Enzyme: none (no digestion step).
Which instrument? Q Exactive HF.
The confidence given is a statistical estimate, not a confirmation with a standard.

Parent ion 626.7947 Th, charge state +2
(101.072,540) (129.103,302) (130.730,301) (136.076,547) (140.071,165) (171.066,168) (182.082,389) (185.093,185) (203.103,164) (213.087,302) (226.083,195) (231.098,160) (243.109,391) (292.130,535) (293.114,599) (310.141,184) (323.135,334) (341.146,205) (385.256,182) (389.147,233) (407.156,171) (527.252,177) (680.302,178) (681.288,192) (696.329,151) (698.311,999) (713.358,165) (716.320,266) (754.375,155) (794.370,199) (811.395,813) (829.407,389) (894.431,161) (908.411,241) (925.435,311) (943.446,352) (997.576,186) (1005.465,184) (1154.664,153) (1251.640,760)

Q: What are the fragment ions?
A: 182.082 y1; 310.141 y2; 894.431 y7; 231.098 b2; 716.320 b6; 829.407 b7; 943.446 b8; 292.130 y2-H2O; 293.114 y2-NH3; 407.156 y3-NH3; 1005.465 y8-NH3; 213.087 b2-H2O; 341.146 b3-H2O; 698.311 b6-H2O; 811.395 b7-H2O; 925.435 b8-H2O; 527.252 b9-H2O^2; 203.103 a2; 243.109 QN internal; 101.072 immonium Q; 136.076 immonium Y

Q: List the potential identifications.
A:
1. ETQNKDINQY (firm, 99%)